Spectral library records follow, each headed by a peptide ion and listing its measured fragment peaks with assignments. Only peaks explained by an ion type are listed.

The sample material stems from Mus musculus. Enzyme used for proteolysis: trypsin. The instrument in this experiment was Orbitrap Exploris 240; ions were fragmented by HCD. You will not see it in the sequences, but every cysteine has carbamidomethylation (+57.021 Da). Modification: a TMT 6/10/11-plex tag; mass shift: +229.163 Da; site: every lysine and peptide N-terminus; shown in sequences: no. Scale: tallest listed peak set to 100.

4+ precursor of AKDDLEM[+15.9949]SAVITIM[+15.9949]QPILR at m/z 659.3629
112.085 : 16 [immonium R-NH3]
175.116 : 69 [y1]
230.166 : 31 [intact tag]
387.244 : 19 [b3 2+]
444.756 : 60 [b4 2+]
498.331 : 36 [y4]
501.297 : 45 [b5 2+]
565.817 : 100 [b6 2+]
626.389 : 23 [y5]
626.871 : 24 [y11-H2O 2+]
639.333 : 50 [b7 2+]
654.854 : 13 [parent-H2O 4+]
673.843 : 41 [b8-H2O 2+]
682.847 : 66 [b8 2+]
709.363 : 30 [b9-H2O 2+]
709.424 : 40 [y6-CH4SO]
718.365 : 72 [b9 2+]
767.898 : 34 [b10 2+]
773.420 : 34 [y6]
822.505 : 20 [y7-CH4SO]
886.503 : 14 [y7]
923.550 : 39 [y8-CH4SO]
987.548 : 21 [y8]
1036.632 : 24 [y9-CH4SO]
Estimated confidence: 99%

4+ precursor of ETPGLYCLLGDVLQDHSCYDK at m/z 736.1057
110.070 : 12 [immonium H]
133.041 : 27 [immonium C(cam)]
136.074 : 62 [immonium Y]
199.177 : 3 [internal LL-CO]
225.095 : 4 [internal HS]
227.171 : 3 [internal LL]
230.166 : 14 [intact tag]
242.146 : 3 [internal LQ]
246.123 : 11 [internal CL-CO]
253.089 : 5 [internal DH]
272.120 : 13 [internal GDV]
274.117 : 6 [internal CL]
286.135 : 11 [internal LGD]
324.096 : 4 [internal YC]
357.171 : 3 [internal LQD]
359.207 : 7 [b1]
376.270 : 28 [y1]
385.202 : 7 [internal LGDV]
399.217 : 3 [internal LLGD]
460.253 : 21 [b2]
491.295 : 9 [y2]
510.734 : 5 [y6-H2O 2+]
519.739 : 12 [y6 2+]
577.252 : 5 [y7 2+]
586.329 : 3 [a4]
614.324 : 56 [b4]
632.274 : 5 [y8-H2O 2+]
632.768 : 8 [y8-NH3 2+]
641.279 : 5 [y8 2+]
654.355 : 11 [y3]
697.819 : 10 [y9 2+]
699.411 : 28 [a5]
727.406 : 100 [b5]
747.354 : 6 [y10 2+]
804.866 : 3 [y11 2+]
805.367 : 4 [y11 2+ iso1]
814.382 : 23 [y4]
824.371 : 5 [y12-H2O 2+]
833.375 : 20 [y12 2+]
862.472 : 8 [a6]
883.406 : 3 [y5-H2O]
889.917 : 6 [y13 2+]
890.469 : 44 [b6]
901.413 : 40 [y5]
1022.501 : 5 [a7]
1038.469 : 17 [y6]
1050.494 : 20 [b7]
1153.493 : 16 [y7]
1163.574 : 6 [b8]
1264.523 : 4 [y8-NH3]
1281.552 : 8 [y8]
1394.630 : 3 [y9]
Estimated confidence: 99%